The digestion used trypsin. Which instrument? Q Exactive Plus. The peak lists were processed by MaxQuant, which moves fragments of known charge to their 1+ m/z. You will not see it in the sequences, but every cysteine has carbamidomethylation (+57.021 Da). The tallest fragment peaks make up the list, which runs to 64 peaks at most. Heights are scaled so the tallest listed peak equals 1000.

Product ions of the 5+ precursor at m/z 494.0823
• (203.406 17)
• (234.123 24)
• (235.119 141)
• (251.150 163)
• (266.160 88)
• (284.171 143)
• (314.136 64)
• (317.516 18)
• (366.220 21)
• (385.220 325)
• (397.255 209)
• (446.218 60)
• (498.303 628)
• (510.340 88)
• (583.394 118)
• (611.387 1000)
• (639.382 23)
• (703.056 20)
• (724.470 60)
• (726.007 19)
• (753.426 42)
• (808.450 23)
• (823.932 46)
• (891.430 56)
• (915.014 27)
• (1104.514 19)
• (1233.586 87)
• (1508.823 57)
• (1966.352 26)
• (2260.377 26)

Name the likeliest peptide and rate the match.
{"RLDLIIPHERLEEVNEILHK": "99%"}

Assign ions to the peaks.
y2 284.171
y3 397.255
y4 510.340
y5 639.382
y6 753.426
b3 385.220
b4 498.303
b5 611.387
b6 724.470
y2-H2O 266.160
a5 583.394
int(PH) 235.119
int(LH) 251.150